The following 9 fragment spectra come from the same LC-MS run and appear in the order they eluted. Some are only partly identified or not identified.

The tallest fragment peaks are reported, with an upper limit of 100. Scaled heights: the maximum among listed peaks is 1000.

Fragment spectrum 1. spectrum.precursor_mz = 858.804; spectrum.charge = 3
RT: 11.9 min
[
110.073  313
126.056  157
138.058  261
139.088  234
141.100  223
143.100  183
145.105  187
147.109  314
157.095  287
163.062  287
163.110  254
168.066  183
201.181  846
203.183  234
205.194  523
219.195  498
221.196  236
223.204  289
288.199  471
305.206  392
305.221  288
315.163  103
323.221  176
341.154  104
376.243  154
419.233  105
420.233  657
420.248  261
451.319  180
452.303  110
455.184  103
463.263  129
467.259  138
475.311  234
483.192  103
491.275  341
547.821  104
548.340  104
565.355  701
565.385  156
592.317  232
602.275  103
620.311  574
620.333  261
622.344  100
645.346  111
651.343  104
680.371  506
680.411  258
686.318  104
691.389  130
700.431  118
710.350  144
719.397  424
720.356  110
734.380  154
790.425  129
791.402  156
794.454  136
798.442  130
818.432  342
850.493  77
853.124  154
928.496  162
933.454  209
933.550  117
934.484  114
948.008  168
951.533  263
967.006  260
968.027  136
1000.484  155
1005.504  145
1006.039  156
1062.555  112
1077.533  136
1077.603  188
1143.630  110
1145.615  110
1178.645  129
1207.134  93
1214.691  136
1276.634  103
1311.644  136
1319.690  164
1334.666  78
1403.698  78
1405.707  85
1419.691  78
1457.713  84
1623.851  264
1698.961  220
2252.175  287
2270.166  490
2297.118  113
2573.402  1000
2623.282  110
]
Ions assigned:
451.319 y1
565.355 y2
680.371 y3
850.493 y5
951.533 y6
928.496 y11++
420.233 b1
491.275 b2
620.311 b3
719.397 b4
1623.851 b9
948.008 b12++
1005.504 b13++
1062.555 b14++
548.340 y2-NH3
467.259 y6-H2O++
592.317 a3
691.389 a4
853.124 precursor-NH3+++
Hits: {"[iTRAQ8plex]-DAEVVDK[iTRAQ8plex]EETGLN[Deamidated]NK[iTRAQ8plex]": "near certain, 99%"}
Modified residues: an iTRAQ 8-plex tag on the N-terminus, an iTRAQ 8-plex tag on K7, deamidation on N13 and an iTRAQ 8-plex tag on K15
Explained intensity: 25%
Bonds covered: 9 of 14

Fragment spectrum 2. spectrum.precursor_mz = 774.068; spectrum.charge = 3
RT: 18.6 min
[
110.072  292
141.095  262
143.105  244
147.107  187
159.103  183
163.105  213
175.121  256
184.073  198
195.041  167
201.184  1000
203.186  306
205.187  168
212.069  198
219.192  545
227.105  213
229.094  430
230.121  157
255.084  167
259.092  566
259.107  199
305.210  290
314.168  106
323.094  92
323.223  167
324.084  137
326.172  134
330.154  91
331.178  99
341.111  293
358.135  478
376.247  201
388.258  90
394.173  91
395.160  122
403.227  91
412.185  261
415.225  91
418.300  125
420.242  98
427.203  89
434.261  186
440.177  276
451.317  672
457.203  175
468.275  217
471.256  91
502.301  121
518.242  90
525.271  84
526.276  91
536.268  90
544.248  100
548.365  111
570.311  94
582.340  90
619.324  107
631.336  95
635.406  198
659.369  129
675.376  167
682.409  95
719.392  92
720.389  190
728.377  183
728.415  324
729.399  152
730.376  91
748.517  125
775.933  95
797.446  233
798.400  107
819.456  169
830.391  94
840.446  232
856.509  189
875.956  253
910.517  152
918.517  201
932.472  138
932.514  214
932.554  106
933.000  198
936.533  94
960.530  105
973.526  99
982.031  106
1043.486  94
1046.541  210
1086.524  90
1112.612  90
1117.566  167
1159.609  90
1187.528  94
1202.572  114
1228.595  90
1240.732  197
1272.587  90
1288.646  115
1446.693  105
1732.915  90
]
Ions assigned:
451.317 y1
936.533 y6
775.933 y11++
840.446 y12++
875.956 y13++
932.514 y14++
982.031 y15++
1046.541 y16++
229.094 b2
358.135 b3
457.203 b4
918.517 y6-H2O
1732.915 y13-H2O
973.526 y15-NH3++
212.069 b2-NH3
341.111 b3-NH3
440.177 b4-NH3
314.168 LAE internal
305.210 whole tag
Hits: {"NNEVLAEEISERDEGALK[iTRAQ8plex]": "very likely, 90%"}
Modified residues: an iTRAQ 8-plex tag on K18
Explained intensity: 25%
Bonds covered: 8 of 17

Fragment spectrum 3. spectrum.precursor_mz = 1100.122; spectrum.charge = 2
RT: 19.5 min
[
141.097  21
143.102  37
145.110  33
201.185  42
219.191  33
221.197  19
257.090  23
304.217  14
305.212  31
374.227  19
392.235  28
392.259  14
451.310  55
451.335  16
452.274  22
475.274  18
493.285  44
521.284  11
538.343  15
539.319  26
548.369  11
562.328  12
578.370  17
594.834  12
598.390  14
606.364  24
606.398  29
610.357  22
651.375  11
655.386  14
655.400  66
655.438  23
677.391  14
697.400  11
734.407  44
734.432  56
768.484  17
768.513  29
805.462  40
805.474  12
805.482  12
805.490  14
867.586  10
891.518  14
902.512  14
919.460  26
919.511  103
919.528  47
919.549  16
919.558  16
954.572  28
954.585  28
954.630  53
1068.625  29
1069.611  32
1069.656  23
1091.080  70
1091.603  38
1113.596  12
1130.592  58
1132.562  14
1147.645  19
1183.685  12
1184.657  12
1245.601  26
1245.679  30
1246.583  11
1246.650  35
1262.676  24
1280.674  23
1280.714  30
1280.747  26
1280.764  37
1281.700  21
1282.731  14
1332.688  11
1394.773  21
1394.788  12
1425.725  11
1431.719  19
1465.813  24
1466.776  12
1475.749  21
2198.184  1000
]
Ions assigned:
451.310 y1
598.390 y2
655.400 y3
768.484 y4
954.585 y6
1069.611 y7
1183.685 y8
1280.714 y9
1394.773 y10
1465.813 y11
493.285 b2
734.432 b4
805.474 b5
919.511 b6
1130.592 b8
1332.688 b10
1431.719 b11
475.274 b2-H2O
1113.596 b8-NH3
891.518 a6
1091.603 precursor-NH3++
305.212 whole tag
Hits: {"[iTRAQ8plex]-STLQANPNN[Deamidated]SVIGFK[iTRAQ8plex]": "likely, 80%", "[iTRAQ8plex]-STLQANPN[Deamidated]NSVIGFK[iTRAQ8plex]": "long shot, 15%"}
The peaks do not settle the modification site.

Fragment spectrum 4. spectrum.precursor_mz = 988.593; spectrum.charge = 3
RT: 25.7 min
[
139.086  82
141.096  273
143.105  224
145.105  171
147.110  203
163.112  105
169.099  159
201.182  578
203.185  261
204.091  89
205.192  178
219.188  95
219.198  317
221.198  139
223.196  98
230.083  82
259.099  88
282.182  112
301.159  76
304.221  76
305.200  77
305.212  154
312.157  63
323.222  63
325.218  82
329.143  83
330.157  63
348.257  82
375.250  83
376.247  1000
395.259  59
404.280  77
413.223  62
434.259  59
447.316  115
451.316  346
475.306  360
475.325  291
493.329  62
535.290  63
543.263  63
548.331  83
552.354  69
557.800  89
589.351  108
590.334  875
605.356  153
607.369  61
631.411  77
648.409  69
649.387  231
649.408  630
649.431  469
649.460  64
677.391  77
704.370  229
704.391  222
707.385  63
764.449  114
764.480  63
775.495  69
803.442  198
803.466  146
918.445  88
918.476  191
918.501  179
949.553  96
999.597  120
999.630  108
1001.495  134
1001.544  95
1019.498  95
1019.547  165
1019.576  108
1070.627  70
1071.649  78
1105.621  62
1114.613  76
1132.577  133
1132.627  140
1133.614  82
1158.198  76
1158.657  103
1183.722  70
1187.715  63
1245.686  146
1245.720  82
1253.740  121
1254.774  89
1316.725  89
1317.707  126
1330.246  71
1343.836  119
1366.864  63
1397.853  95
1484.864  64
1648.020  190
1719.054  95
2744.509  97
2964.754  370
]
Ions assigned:
451.316 y1
649.408 y3
325.218 y3++
764.449 y4
1366.864 y7
1648.020 y10
1719.054 y11
1187.715 y17++
376.247 b1
475.325 b2
590.334 b3
704.391 b4
803.466 b5
918.476 b6
1019.547 b7
1132.627 b8
1245.686 b9
1316.725 b10
1158.198 b17++
631.411 y3-H2O
1114.613 b8-H2O
348.257 a1
447.316 a2
282.182 IAP internal
605.356 GK[iTRAQ8plex]D internal
305.212 whole tag
Hits: {"[iTRAQ8plex]-AVN[Deamidated]NVN[Deamidated]TIIAPALIGK[iTRAQ8plex]DPTK[iTRAQ8plex]": "likely, 65%", "[iTRAQ8plex]-AVNN[Deamidated]VN[Deamidated]TIIAPALIGK[iTRAQ8plex]DPTK[iTRAQ8plex]": "long shot, 30%"}
The peaks do not settle the modification site.

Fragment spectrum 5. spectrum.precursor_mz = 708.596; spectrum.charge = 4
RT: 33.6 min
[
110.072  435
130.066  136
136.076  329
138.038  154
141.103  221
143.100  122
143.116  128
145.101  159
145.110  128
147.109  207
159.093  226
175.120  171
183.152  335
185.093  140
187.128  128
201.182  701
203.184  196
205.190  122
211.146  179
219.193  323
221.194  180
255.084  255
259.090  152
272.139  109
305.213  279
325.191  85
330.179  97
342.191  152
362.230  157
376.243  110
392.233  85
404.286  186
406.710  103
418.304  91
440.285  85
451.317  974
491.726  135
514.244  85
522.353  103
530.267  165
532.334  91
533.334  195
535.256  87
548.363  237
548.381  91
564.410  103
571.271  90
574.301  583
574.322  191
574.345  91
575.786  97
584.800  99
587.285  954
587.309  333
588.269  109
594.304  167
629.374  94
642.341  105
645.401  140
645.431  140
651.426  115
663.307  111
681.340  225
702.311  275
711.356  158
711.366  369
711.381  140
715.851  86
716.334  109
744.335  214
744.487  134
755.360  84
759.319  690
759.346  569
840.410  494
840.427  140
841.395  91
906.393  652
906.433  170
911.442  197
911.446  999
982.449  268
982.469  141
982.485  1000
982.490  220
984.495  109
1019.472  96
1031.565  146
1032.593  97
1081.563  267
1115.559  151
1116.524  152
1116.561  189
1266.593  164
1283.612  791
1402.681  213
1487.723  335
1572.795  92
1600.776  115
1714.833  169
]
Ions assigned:
175.120 y1
530.267 y5
587.285 y6
702.311 y7
759.346 y8
906.393 y9
1019.472 y10
1116.561 y11
362.230 b1
574.322 b3
711.366 b4
840.410 b5
911.446 b6
982.490 b7
1081.563 b8
584.800 b9++
1283.612 b10
715.851 b11++
1487.723 b12
1600.776 b13
1714.833 b14
906.433 b15++
272.139 y2-NH3
575.786 b9-H2O++
1572.795 a13
110.072 immonium H
305.213 whole tag
Hits: {"[iTRAQ8plex]-GPDHEAAVSDFGLNPLFGN[Deamidated]GGPSNR via the M+1 peak": "very likely, 90%"}
Modified residues: an iTRAQ 8-plex tag on the N-terminus and deamidation on N19
Explained intensity: 37%
Bonds covered: 20 of 24

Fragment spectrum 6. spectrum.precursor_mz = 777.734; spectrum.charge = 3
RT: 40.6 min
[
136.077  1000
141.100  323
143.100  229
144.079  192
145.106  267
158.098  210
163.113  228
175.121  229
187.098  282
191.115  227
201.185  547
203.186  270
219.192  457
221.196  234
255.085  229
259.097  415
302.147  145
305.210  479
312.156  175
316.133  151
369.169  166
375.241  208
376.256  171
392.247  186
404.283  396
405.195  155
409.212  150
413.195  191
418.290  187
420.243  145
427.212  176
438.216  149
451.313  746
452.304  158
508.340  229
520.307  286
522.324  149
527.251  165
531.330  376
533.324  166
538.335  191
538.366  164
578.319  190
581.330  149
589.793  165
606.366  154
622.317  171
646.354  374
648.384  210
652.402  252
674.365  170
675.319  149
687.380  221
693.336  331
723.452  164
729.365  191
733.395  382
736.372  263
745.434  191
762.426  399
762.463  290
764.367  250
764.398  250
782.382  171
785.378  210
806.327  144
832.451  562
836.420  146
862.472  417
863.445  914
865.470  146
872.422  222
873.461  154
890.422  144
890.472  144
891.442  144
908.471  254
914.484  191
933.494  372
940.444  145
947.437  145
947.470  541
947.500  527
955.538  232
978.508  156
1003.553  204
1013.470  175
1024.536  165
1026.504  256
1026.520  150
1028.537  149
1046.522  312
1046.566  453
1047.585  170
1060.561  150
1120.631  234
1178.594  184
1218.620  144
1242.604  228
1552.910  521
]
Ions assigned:
175.121 y1
375.241 y3
531.330 y5
646.354 y6
745.434 y7
832.451 y8
947.470 y9
1046.566 y10
1218.620 y12
392.247 b1
578.319 b2
764.398 b4
863.445 b5
1026.520 b6
1028.537 y10-H2O
136.077 immonium Y
Hits: {"[iTRAQ8plex]-SWN[Deamidated]AVYSTAVDSVDGVVTR": "toss-up, 55%", "[iTRAQ8plex]-SWNAVYSTAVDSVDGVVTR via the M+1 peak": "toss-up, 40%"}
Deamidation and a 13C precursor both add about 1 Da.

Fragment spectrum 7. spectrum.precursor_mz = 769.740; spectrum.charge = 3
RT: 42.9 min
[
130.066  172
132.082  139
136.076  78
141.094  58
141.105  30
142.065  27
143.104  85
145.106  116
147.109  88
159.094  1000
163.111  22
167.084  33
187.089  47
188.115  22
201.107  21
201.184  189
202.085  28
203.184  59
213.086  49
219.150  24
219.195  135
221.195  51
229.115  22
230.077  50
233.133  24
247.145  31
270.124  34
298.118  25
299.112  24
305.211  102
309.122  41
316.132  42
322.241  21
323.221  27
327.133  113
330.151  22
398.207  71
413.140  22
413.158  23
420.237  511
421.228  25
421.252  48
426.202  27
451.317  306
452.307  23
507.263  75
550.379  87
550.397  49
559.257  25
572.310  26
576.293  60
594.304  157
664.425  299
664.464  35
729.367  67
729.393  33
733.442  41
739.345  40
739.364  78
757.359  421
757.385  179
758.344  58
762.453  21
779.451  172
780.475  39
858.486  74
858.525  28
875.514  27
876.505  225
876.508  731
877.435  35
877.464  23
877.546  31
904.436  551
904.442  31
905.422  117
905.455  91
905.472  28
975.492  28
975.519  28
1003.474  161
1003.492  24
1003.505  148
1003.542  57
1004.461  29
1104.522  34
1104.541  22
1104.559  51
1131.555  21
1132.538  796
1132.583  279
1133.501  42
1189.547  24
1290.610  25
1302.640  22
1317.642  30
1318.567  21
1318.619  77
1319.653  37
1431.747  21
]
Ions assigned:
451.317 y1
550.379 y2
664.425 y3
779.451 y4
876.508 y5
420.237 b1
507.263 b2
594.304 b3
757.359 b4
904.436 b5
1003.505 b6
1132.538 b7
1318.619 b8
576.293 b3-H2O
739.364 b4-H2O
729.367 a4
1104.541 a7
213.086 PN[Deamidated] internal
229.115 VE internal
230.077 N[Deamidated]N internal
247.145 FV internal
136.076 immonium Y
159.094 immonium W
305.211 whole tag
Hits: {"[iTRAQ8plex]-N[Deamidated]SSYFVEWIPN[Deamidated]NVK[iTRAQ8plex]": "near certain, 99%"}
Modified residues: an iTRAQ 8-plex tag on the N-terminus, deamidation on N1, deamidation on N11 and an iTRAQ 8-plex tag on K14
Explained intensity: 59%
Bonds covered: 13 of 13

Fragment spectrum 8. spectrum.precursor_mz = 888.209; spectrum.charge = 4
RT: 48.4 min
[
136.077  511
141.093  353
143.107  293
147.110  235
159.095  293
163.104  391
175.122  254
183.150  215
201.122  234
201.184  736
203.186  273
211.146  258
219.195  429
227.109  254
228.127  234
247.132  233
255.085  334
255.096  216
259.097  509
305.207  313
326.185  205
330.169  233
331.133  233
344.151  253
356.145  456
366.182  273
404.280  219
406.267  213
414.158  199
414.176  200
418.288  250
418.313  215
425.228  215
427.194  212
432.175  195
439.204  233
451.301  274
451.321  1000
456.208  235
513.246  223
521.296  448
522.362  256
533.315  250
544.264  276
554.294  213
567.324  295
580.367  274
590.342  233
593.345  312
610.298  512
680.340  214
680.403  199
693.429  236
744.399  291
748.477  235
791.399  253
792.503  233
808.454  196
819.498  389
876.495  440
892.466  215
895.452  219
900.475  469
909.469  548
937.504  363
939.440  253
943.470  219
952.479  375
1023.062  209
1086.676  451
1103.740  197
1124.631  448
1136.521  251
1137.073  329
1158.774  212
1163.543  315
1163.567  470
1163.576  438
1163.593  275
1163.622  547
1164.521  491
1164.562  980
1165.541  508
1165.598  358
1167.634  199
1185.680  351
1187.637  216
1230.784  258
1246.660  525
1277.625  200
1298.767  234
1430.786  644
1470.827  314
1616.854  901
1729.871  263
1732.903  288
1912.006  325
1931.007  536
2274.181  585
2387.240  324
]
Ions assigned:
175.122 y1
610.298 y5
1163.567 y10
406.267 b1
521.296 b2
1246.660 b9
1430.786 b11
744.399 b12++
1616.854 b13
909.469 b15++
1931.007 b16
1137.073 b19++
791.399 y7-NH3
900.475 b15-H2O++
356.145 PEE internal
136.077 immonium Y
Hits: {"[iTRAQ8plex]-TDSRPSIANLAGENSIIDNLPEEVVANSYR via the M+1 peak": "toss-up, 50%", "[iTRAQ8plex]-TDSRPSIANLAGENSIIDN[Deamidated]LPEEVVANSYR": "long shot, 5%"}
Deamidation and a 13C precursor both add about 1 Da.

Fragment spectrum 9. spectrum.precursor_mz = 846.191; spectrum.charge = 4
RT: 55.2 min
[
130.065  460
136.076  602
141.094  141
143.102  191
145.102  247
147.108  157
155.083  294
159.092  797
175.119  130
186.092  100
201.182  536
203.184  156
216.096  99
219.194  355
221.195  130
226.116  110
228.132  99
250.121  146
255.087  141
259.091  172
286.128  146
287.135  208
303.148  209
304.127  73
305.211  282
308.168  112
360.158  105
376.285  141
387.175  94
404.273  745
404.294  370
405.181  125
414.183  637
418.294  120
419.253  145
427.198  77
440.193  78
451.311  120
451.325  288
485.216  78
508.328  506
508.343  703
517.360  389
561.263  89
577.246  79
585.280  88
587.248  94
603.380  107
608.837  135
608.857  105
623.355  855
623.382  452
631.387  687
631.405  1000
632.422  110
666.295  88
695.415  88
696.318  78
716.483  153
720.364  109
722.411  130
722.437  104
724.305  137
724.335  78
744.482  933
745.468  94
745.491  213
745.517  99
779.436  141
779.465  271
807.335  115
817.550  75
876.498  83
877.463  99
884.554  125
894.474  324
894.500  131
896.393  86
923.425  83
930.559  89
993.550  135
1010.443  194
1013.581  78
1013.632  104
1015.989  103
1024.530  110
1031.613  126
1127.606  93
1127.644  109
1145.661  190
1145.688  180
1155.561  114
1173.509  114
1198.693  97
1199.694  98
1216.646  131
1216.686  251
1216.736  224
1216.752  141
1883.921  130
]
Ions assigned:
451.325 y1
508.343 y2
623.355 y3
722.437 y4
779.465 y5
894.474 y6
993.550 y7
404.273 b1
517.360 b2
631.405 b3
744.482 b4
930.559 b5
1031.613 b6
1145.661 b7
1216.686 b8
877.463 y6-NH3
1127.644 b7-H2O
1198.693 b8-H2O
1199.694 b8-NH3
376.285 a1
226.116 APG internal
287.135 TNA internal
724.305 PGMQFY internal
136.076 immonium Y
159.092 immonium W
305.211 whole tag
745.491 b4 iso1
Hits: {"[iTRAQ8plex]-VLNLWTNAPGMQFYTANYVN[Deamidated]GVN[Deamidated]GK[iTRAQ8plex]": "near certain, 98%"}
Modified residues: an iTRAQ 8-plex tag on the N-terminus, deamidation on N20, deamidation on N23 and an iTRAQ 8-plex tag on K25
Explained intensity: 44%
Bonds covered: 15 of 24

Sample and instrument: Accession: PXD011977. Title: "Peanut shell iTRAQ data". Sample species: Arachis hypogaea. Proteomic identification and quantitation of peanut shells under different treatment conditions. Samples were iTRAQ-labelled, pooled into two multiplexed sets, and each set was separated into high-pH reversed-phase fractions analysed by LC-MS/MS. The protease here was trypsin. Note that the instrument was TripleTOF 5600.